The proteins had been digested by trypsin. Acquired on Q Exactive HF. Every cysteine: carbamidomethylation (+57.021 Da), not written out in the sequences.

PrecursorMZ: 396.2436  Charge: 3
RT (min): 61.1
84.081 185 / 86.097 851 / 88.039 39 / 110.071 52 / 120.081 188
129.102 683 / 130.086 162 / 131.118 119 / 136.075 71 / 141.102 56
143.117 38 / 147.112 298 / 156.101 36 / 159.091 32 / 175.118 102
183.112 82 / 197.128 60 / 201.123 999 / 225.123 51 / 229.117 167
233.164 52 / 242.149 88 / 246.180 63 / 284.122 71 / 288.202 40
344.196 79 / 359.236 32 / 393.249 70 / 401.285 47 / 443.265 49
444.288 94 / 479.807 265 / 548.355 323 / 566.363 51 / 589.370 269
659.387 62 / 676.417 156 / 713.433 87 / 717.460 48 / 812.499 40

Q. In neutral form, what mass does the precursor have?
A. Mass (neutral) 1185.709 Da, computed as (m/z − 1.00728) × 3.

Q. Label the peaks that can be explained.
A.
Imm-K-NH3 84.081
Imm-L/I 86.097
a1 88.039
Imm-F 120.081
y1-H2O 129.102
y1-NH3 130.086
y1 147.112
y3++ 197.128
a2 201.123
b2 229.117
LAG internal 242.149
y2 246.180
PVF internal 344.196
y6++ 359.236
y3 393.249
PVFV internal 443.265
y8++ 444.288
y9++ 479.807
y5 589.370
y6 717.460

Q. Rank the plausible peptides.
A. DLAGLKPVFVK - 99%

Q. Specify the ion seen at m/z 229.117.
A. The peak at m/z 229.117 is assigned to b2, which represents the first 2 residues (DL), charge 1+.

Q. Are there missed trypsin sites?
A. No missed cleavages.

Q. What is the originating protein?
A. Uncharacterized protein (100123392, A0A7M7G7D5), residues 229 to 239.